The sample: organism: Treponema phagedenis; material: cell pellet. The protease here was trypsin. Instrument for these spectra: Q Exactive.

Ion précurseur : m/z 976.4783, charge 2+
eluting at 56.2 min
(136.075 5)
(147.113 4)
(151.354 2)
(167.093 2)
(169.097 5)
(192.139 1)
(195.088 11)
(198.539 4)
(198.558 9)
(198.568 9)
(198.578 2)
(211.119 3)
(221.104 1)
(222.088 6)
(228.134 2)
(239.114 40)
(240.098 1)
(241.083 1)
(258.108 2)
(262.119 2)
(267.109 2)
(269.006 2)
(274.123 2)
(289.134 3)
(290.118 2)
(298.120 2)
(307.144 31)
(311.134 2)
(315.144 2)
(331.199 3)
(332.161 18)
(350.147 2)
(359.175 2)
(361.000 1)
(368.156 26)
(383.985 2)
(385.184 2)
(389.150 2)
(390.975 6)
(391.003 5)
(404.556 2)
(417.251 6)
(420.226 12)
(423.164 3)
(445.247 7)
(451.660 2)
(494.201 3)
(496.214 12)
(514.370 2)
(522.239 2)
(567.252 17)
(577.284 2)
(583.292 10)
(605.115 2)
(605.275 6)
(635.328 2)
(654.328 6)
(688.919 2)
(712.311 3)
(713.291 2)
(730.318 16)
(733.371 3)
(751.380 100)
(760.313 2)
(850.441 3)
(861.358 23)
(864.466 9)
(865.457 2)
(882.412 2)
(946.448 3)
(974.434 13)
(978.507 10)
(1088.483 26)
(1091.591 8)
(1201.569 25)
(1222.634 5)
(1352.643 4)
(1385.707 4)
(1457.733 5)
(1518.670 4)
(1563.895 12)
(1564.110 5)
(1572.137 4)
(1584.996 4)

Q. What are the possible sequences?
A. THEQAYMLNIPAYIC[Carbamidomethyl]K
Confidence: 99%

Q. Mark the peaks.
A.
147.113: y1
307.144: y2
420.226: y3
583.292: y4
654.328: y5
751.380: y6
864.466: y7
978.507: y8
1091.591: y9
1222.634: y10
1385.707: y11
239.114: b2
368.156: b3
496.214: b4
567.252: b5
730.318: b6
861.358: b7
974.434: b8
1088.483: b9
1201.569: b10
289.134: y2-H2O
290.118: y2-NH3
221.104: b2-H2O
350.147: b3-H2O
712.311: b6-H2O
713.291: b6-NH3
1352.643: b12-NH3
211.119: a2
946.448: a8
169.097: internal PA
228.134: internal LN
240.098: internal EQ-H2O
258.108: internal EQ
267.109: internal HE
274.123: internal IC[Carbamidomethyl]
332.161: internal PAY
359.175: internal MLN
445.247: internal IPAY
522.239: internal YMLN
605.275: internal PAYIC[Carbamidomethyl]
136.075: imm Y

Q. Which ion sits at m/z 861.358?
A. mz=861.358; ion=b7; description=the first 7 residues (THEQAYM), charge 1+